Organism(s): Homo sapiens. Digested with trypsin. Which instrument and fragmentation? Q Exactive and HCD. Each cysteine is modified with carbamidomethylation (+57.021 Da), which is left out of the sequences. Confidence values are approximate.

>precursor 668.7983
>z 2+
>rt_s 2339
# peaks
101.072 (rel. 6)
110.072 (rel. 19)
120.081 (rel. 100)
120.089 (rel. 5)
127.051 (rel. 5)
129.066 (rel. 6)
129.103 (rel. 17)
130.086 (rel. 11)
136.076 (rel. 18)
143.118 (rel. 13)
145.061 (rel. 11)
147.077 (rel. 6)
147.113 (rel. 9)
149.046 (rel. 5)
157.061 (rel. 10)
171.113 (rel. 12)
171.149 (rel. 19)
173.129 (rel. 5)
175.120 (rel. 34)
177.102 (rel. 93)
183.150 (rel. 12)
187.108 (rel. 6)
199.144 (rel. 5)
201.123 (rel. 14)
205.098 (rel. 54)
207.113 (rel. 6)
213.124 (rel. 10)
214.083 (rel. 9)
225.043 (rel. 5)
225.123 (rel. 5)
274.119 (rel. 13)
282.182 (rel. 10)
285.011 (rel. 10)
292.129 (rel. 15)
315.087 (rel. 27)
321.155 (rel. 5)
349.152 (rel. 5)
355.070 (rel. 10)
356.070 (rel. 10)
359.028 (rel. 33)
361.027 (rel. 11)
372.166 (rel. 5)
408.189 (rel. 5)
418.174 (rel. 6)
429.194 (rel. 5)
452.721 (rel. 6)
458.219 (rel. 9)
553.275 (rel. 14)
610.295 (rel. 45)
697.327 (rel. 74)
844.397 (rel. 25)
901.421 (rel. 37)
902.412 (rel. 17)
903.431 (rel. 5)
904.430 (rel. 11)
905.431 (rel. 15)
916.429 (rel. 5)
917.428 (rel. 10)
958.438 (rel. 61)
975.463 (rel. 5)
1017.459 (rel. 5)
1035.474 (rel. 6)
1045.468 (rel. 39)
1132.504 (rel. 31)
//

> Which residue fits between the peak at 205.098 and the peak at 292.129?
The spacing comes out at 87.031. That corresponds to serine (S), residue mass 87.032.

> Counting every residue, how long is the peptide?
The peptide is 14 residues long.

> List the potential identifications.
GFSSGGFSGGSFSR, 0.99

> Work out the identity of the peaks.
120.081 is Imm-F, 177.102 is a2, 697.327 is y7, 958.438 is y10, 205.098 is b2, 610.295 is y6, 1045.468 is y11, 901.421 is y9, 175.120 is y1, 1132.504 is y12, 844.397 is y8, 292.129 is b3, 553.275 is y5, 274.119 is b3-H2O, 145.061 is int SG, 418.174 is b5-H2O, 349.152 is int SGGF, 127.051 is int SG-H2O

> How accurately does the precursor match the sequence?
The error is -1.7 ppm relative to the theoretical m/z of 668.7995.

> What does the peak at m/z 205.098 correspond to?
m/z 205.098 = b2; the first 2 residues (GF), charge 1+.